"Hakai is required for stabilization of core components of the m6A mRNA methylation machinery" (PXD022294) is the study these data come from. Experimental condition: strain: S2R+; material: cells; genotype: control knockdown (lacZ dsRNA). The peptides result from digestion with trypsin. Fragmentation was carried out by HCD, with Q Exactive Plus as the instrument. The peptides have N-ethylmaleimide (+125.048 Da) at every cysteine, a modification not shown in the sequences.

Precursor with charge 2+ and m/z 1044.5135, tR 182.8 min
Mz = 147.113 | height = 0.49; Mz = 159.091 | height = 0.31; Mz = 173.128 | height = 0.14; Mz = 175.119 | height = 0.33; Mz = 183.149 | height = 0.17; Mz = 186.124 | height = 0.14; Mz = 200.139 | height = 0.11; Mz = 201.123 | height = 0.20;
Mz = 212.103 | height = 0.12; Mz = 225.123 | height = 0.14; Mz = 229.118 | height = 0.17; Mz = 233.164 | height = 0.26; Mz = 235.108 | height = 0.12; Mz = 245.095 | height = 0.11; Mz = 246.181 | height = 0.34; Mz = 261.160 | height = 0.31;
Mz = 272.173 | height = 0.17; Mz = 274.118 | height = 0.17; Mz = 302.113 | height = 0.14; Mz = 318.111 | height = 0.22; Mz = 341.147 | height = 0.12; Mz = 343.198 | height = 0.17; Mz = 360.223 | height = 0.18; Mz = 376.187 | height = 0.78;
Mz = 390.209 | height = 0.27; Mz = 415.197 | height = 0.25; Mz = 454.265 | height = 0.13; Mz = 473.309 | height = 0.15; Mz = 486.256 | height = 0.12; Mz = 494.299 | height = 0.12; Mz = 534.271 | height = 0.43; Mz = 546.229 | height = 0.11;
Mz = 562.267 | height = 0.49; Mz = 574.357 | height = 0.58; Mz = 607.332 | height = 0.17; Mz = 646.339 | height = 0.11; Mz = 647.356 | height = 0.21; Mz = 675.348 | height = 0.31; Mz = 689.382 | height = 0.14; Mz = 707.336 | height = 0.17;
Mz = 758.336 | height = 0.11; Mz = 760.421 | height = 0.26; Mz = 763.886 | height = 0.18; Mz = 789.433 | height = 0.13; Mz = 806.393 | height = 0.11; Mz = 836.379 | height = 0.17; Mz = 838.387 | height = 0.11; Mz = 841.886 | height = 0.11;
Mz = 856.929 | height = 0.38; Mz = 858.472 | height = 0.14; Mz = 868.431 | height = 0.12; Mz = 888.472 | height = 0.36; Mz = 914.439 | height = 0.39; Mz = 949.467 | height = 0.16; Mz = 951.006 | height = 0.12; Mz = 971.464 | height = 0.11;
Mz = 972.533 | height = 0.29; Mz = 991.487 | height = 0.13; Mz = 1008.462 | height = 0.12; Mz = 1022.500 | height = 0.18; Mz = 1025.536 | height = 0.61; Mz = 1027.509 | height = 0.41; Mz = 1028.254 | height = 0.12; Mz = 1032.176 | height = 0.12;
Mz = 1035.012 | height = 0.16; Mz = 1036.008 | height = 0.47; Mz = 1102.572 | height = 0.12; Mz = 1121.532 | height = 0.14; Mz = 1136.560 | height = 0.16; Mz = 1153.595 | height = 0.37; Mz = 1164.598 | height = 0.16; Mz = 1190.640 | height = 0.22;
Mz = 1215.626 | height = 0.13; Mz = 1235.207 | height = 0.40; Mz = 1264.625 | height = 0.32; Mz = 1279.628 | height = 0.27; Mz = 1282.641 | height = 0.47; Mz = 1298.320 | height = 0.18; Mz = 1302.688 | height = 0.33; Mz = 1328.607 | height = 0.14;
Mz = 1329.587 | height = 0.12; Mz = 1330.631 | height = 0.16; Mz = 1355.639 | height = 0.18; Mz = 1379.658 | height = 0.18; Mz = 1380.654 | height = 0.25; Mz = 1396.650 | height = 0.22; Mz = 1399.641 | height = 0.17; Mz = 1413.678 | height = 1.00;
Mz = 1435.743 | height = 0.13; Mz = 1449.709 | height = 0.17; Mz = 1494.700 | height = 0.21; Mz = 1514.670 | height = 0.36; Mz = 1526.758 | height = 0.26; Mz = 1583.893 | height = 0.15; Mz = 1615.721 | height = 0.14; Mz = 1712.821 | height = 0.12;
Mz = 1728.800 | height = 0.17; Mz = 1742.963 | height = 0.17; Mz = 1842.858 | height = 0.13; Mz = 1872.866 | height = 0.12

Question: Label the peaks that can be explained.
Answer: 147.11 y1; 159.09 Imm-W; 201.12 int(LD-CO); 229.12 int(LD); 233.16 a2; 246.18 y2; 261.16 b2; 274.12 int(DW-CO); 302.11 int(DW); 343.20 y3-NH3; 360.22 y3; 376.19 b3; 415.20 int(LDW); 473.31 y4; 534.27 a4; 562.27 b4; 574.36 y5; 647.36 a5; 675.35 b5; 689.38 y6; 707.34 y12²⁺; 760.42 y7; 763.89 y13²⁺; 806.39 b6; 856.93 y14²⁺; 888.47 y8; 914.44 y15²⁺; 971.46 b16²⁺; 1025.54 y9; 1036.01 precursor-NH3²⁺; 1136.56 y10-NH3; 1153.60 y10; 1264.63 y11-H2O; 1282.64 y11; 1328.61 b10; 1396.65 y12-NH3; 1399.64 b11; 1413.68 y12; 1514.67 b12; 1526.76 y13; 1615.72 b13; 1712.82 y14; 1728.80 b14; 1842.86 b15

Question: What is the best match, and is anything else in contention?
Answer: FLDWIMEQHQADTLNVK (0.99)